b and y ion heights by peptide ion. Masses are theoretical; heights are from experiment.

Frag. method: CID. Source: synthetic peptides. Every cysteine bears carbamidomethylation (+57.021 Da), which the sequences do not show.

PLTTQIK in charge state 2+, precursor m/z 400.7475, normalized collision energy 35
(590.351 : 999) [y5];(211.144 : 230) [b2];(703.435 : 161) [y6];
(654.382 : 103) [b6];(388.255 : 92) [y3];(489.303 : 80) [y4];
(147.113 : 69) [y1];(260.197 : 46) [y2];(312.192 : 46) [b3];
(413.239 : 46) [b4];(541.298 : 46) [b5];(245.155 : 11) [y4^2]

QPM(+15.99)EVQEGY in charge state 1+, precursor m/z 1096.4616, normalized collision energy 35
(496.204 : 999) [y4];(858.366 : 730) [b7];(871.350 : 538) [y7];
(601.265 : 461) [b5];(915.388 : 423) [b8];(729.324 : 307) [b6];
(595.272 : 192) [y5];(968.403 : 192) [y8];(724.315 : 115) [y6];
(502.197 : 77) [b4]

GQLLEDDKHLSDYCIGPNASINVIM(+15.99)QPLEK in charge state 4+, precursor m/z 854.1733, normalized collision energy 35
(874.470 : 999) [y7];(894.417 : 969) [b15^2];(1089.532 : 609) [y19^2];
(1087.582 : 599) [y9];(976.800 : 589) [b26^3];(761.386 : 569) [y6];
(922.928 : 480) [b16^2];(934.114 : 470) [b25^3];(1107.510 : 450) [b20^2];
(1270.608 : 450) [b23^2];(709.665 : 440) [b19^3];(1164.052 : 440) [b21^2];
(1221.074 : 430) [b22^2];(486.292 : 390) [y4];(1063.994 : 380) [b19^2];
(738.676 : 260) [b20^3];(885.102 : 260) [b24^3];(814.385 : 240) [b22^3];
(973.539 : 240) [y8];(614.351 : 210) [y5];(837.875 : 200) [b14^2];
(1028.476 : 190) [b18^2];(1327.150 : 190) [b24^2];(544.294 : 140) [y9^2];
(676.328 : 140) [b12^2];(771.352 : 140) [b7];(487.273 : 130) [y8^2];
(615.621 : 130) [b16^3];(1001.479 : 120) [y26^3];(785.419 : 110) [y14^2];
(813.930 : 110) [y15^2];(971.454 : 110) [b17^2];(1464.697 : 110) [b26^2];
(736.893 : 100) [y13^2];(757.860 : 100) [b13^2];(600.836 : 90) [y10^2];
(950.487 : 90) [y17^2];(958.465 : 90) [y25^3];(1046.846 : 90) [b28^3];
(437.739 : 80) [y7^2];(1036.506 : 80) [b9];(575.299 : 70) [b10^2];
(596.614 : 70) [b15^3];(389.239 : 60) [y3];(679.871 : 60) [y12^2];
(685.986 : 60) [b18^3];(776.371 : 60) [b21^3];(881.781 : 60) [y23^3];
(899.447 : 60) [b8];(1076.869 : 60) [y28^3];(1133.048 : 60) [y20^2];
(276.155 : 50) [y2];(920.123 : 50) [y24^3];(1039.174 : 50) [y27^3];
(1119.555 : 50) [y29^3];(1149.590 : 50) [b10];(1189.590 : 50) [y21^2];
(505.576 : 40) [b13^3];(644.352 : 40) [y11^2];(656.325 : 40) [b6];
(870.472 : 40) [y16^2];(1400.668 : 40) [b25^2];(518.757 : 30) [b9^2];
(541.298 : 30) [b5];(647.972 : 30) [b17^3];(1200.666 : 30) [y10];
(299.171 : 20) [b3];(381.197 : 20) [y6^2];(412.879 : 20) [b11^3];
(450.227 : 20) [b8^2];(558.919 : 20) [b14^3];(1236.622 : 20) [b11];
(1258.120 : 20) [y22^2];(1287.698 : 20) [y11];(1351.649 : 20) [b12];
(346.173 : 10) [b9^3];(451.221 : 10) [b12^3]

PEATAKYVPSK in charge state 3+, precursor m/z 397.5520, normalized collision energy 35
(331.198 : 999) [y3];(547.298 : 859) [y10^2];(482.777 : 839) [y9^2];
(593.329 : 649) [y5];(430.266 : 529) [y4];(381.195 : 360) [b7^2];
(298.140 : 270) [b3];(598.320 : 250) [b6];(227.103 : 240) [b2];
(470.225 : 230) [b5];(147.113 : 100) [y1];(297.168 : 100) [y5^2];
(522.772 : 100) [b10^2];(860.451 : 100) [b8];(361.216 : 90) [y6^2];
(447.258 : 80) [y8^2];(234.145 : 60) [y2];(479.256 : 50) [b9^2];
(299.663 : 40) [b6^2];(721.424 : 30) [y6];(761.383 : 30) [b7];
(792.461 : 20) [y7]

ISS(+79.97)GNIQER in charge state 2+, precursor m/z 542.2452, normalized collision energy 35
(432.220 : 999) [y3];(883.367 : 669) [y7];(716.369 : 490) [y6];
(485.703 : 440) [y8^2];(304.162 : 430) [y2];(970.399 : 290) [y8];
(201.123 : 230) [b2];(175.119 : 150) [y1];(659.347 : 140) [y5];
(652.270 : 130) [b6];(368.122 : 120) [b3];(442.187 : 90) [y7^2];
(780.329 : 80) [b7];(545.304 : 70) [y4];(909.371 : 60) [b8];
(425.143 : 50) [b4];(273.156 : 20) [y4^2];(358.688 : 20) [y6^2];
(330.177 : 10) [y5^2]

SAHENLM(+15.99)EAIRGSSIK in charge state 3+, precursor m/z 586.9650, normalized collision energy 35
(732.380 : 999) [y13^2];(800.909 : 259) [y14^2];(667.858 : 222) [y12^2];
(750.349 : 148) [b14^2];(296.135 : 111) [b3];(554.295 : 111) [y10^2];
(416.256 : 74) [y8^2];(425.178 : 74) [b4];(491.282 : 74) [y5];
(610.837 : 74) [y11^2];(634.806 : 74) [b11^2];(706.833 : 74) [b13^2];
(799.340 : 74) [b7];(806.891 : 74) [b15^2];(539.221 : 37) [b5]

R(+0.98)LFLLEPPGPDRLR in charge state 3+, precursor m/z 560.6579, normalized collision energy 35
(705.399 : 999) [y12^2];(631.864 : 589) [y11^2];(454.259 : 559) [y8^2];
(518.780 : 539) [y9^2];(575.322 : 500) [y10^2];(761.941 : 100) [y13^2];
(418.245 : 50) [b3];(271.176 : 40) [b2];(531.329 : 40) [b4];
(753.427 : 30) [b13^2];(773.456 : 30) [b6];(357.206 : 20) [y6^2];
(405.733 : 20) [y7^2];(444.304 : 10) [y3];(512.795 : 10) [b9^2];
(644.413 : 10) [b5]

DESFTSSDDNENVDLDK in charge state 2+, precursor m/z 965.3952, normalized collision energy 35
(1350.566 : 999) [y12];(490.251 : 856) [y4];(1263.534 : 785) [y11];
(1451.613 : 744) [y13];(843.360 : 601) [y15^2];(1440.540 : 601) [b13];
(1176.501 : 489) [y10];(799.844 : 387) [y14^2];(703.362 : 367) [y6];
(1061.475 : 275) [y9];(580.225 : 204) [b5];(946.448 : 194) [y8];
(832.405 : 184) [y7];(1227.428 : 184) [b11];(589.319 : 173) [y5];
(1668.651 : 163) [b15];(375.224 : 143) [y3];(1783.678 : 143) [b16];
(726.310 : 133) [y13^2];(1555.567 : 122) [b14];(869.316 : 102) [b8];
(667.257 : 92) [b6];(1341.471 : 92) [b12];(1098.386 : 82) [b10];
(754.289 : 61) [b7];(984.343 : 61) [b9];(1598.682 : 61) [y14];
(907.882 : 51) [y16^2];(332.109 : 41) [b3];(473.727 : 41) [y8^2];
(632.270 : 41) [y11^2];(479.177 : 31) [b4];(675.786 : 31) [y12^2];
(1685.714 : 31) [y15]

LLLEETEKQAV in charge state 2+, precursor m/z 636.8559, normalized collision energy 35
(578.316 : 999) [b10^2];(542.798 : 529) [b9^2];(1084.589 : 190) [b9];
(956.530 : 130) [b8];(1046.536 : 100) [y9];(828.435 : 90) [b7];
(933.452 : 90) [y8];(227.175 : 70) [b2];(445.277 : 70) [y4];
(523.772 : 70) [y9^2];(598.345 : 70) [b5];(675.367 : 70) [y6];
(804.410 : 70) [y7];(1155.626 : 70) [b10];(469.302 : 60) [b4];
(574.320 : 50) [y5];(340.259 : 40) [b3];(699.392 : 40) [b6];
(189.123 : 30) [y2];(317.182 : 20) [y3];(580.314 : 20) [y10^2];
(478.769 : 10) [b8^2]

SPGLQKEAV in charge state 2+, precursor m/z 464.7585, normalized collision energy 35
(406.219 : 999) [b8^2];(421.243 : 859) [y8^2];(811.431 : 659) [b8];
(574.320 : 559) [y5];(744.425 : 440) [y7];(446.261 : 290) [y4];
(740.394 : 270) [b7];(355.198 : 260) [b4];(483.256 : 210) [b5];
(242.114 : 170) [b3];(185.092 : 150) [b2];(189.123 : 140) [y2];
(687.404 : 130) [y6];(370.701 : 100) [b7^2];(611.351 : 100) [b6];
(372.716 : 70) [y7^2];(223.634 : 60) [y4^2];(318.166 : 30) [y3];
(287.663 : 20) [y5^2];(306.179 : 10) [b6^2];(344.205 : 10) [y6^2]

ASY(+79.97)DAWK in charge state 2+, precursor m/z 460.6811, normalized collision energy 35
(762.286 : 999) [y5];(425.163 : 619) [y6^2];(849.318 : 330) [y6];
(404.229 : 280) [y3];(517.133 : 220) [b4];(519.256 : 170) [y4];
(159.076 : 130) [b2];(333.192 : 120) [y2];(774.249 : 90) [b6];
(147.113 : 70) [y1];(588.170 : 60) [b5];(402.106 : 40) [b3];
(260.132 : 10) [y4^2];(381.647 : 10) [y5^2]

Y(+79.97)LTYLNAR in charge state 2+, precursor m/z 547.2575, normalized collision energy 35
(737.394 : 999) [y6];(636.346 : 579) [y5];(473.283 : 519) [y4];
(360.199 : 440) [y3];(357.121 : 410) [b2];(458.169 : 400) [b3];
(734.316 : 280) [b5];(621.232 : 150) [b4];(246.156 : 90) [y2];
(848.359 : 70) [b6];(919.396 : 70) [b7];(175.119 : 50) [y1];
(850.478 : 30) [y7];(369.201 : 20) [y6^2];(318.677 : 10) [y5^2]

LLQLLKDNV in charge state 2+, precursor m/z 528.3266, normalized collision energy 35
(469.787 : 999) [b8^2];(701.419 : 849) [y6];(829.478 : 769) [y7];
(415.243 : 749) [y7^2];(581.402 : 739) [b5];(475.251 : 679) [y4];
(355.234 : 649) [b3];(588.335 : 639) [y5];(468.318 : 460) [b4];
(227.175 : 360) [b2];(938.567 : 350) [b8];(471.785 : 170) [y8^2];
(824.524 : 110) [b7];(347.156 : 80) [y3];(709.497 : 80) [b6];
(942.562 : 50) [y8];(232.129 : 30) [y2];(412.766 : 10) [b7^2]

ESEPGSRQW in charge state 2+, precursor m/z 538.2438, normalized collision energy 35
(365.685 : 999) [y6^2];(730.363 : 749) [y6];(871.390 : 150) [b8];
(436.199 : 140) [b8^2];(489.257 : 140) [y3];(205.097 : 130) [y1];
(217.082 : 130) [b2];(346.124 : 130) [b3];(430.206 : 110) [y7^2];
(859.406 : 90) [y7];(633.310 : 80) [y5];(576.289 : 40) [y4];
(743.332 : 40) [b7];(333.156 : 30) [y2];(473.723 : 30) [y8^2];
(443.177 : 20) [b4];(500.199 : 20) [b5];(587.231 : 10) [b6]